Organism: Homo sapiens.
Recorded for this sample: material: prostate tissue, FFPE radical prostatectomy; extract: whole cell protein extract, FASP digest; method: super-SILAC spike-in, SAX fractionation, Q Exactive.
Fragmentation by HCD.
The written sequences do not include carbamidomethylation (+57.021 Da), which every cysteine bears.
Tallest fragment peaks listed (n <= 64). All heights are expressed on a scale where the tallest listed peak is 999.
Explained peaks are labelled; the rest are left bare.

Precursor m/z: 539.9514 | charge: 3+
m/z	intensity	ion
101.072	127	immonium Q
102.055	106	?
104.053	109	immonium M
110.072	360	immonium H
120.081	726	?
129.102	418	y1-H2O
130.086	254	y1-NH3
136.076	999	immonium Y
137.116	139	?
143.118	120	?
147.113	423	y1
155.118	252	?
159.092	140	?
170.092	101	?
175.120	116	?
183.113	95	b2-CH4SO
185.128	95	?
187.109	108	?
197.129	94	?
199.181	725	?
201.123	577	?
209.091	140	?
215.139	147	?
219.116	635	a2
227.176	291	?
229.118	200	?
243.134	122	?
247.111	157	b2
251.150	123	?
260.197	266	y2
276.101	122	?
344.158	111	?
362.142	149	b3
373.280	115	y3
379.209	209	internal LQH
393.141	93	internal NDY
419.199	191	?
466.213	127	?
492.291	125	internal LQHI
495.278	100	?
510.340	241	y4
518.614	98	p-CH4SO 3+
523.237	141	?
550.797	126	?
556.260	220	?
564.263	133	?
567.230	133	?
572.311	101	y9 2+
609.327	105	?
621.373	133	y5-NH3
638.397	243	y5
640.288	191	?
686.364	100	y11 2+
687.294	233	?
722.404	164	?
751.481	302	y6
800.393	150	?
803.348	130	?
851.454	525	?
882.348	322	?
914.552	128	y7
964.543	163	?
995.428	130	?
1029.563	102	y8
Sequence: M[Oxidation]VDLNDYLQHILK, probability 99%
Molecular formula: C72H116N18O22S
Theoretical neutral mass: 1616.8232 Da
Precursor mass error: +5.6 ppm
Share of listed intensity explained: 43%
Cleavages seen: 11 of 12
Protein match: Coatomer subunit beta (COPB1, P53618)
Measured neutral mass: 1616.832 Da